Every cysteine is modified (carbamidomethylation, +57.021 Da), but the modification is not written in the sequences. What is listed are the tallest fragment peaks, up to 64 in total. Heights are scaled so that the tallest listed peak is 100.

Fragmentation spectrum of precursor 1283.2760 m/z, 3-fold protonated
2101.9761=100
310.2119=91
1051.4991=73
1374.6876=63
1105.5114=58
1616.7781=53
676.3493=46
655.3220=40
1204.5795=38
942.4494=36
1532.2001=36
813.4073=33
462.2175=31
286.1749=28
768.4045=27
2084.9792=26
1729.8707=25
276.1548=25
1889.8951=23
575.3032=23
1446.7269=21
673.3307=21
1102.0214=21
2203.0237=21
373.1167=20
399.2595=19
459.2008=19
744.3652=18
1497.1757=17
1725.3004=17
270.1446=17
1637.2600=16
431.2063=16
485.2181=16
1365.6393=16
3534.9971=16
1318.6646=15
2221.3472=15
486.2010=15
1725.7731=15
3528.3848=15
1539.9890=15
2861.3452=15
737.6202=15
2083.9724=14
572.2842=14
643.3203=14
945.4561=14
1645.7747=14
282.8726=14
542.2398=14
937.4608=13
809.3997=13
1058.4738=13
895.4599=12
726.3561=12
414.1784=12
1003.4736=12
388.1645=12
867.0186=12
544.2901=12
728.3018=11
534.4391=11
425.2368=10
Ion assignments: 276.1548 is y2 +EK, 462.2175 is y4 +GE, 575.3032 is y5 +L, 676.3493 is y6 +T, 813.4073 is y7 +H, 942.4494 is y8 +E, 1105.5114 is y9 +Y, 1204.5795 is y10 +V, 1374.6876 is y12 +GL, 1616.7781 is y15 +GNA, 1729.8707 is y16 +L, 1889.8951 is y17 +C, 945.4561 is y17²⁺, 2101.9761 is y19 +PD, 1051.4991 is y19²⁺, 2203.0237 is y20 +T, 1102.0214 is y20²⁺, 399.2595 is b4, 673.3307 is b7 +CGG, 1645.7747 is b16, 1637.2600 is b31²⁺, 2083.9724 is y19-H2O, 310.2119 is b3-H2O, 655.3220 is b7-H2O, 768.4045 is b8-H2O, 286.1749 is int. TLA, 373.1167 is int. PDC, 388.1645 is int. CGGI, 486.2010 is int. PDCL, 2084.9792 is y19-H2O 13C
Interpretation: LTLACGGIAMNSIDDLTPDCLGNAGLVYEHTLGEEK (0.90)
Formula: C163H263N43O58S3; Monoisotopic mass: 3846.8114 Da; Error: -1.4 ppm; Matched intensity: 67%; Bond coverage: 16 of 35; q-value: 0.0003; Protein's organism: Sparus aurata; Residues whose order the peaks leave open: L1-A4, C5-G7, I8-L16, P18-D19, G22-A24, G25-L26, G33-E34, E35-K36

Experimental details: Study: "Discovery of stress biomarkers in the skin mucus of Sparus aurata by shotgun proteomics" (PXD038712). Sample species: Sparus aurata. Experimental condition: material: skin mucus; treatment: hypoxia. Protein digestion was performed with trypsin. Measurements were performed with Q Exactive as the instrument.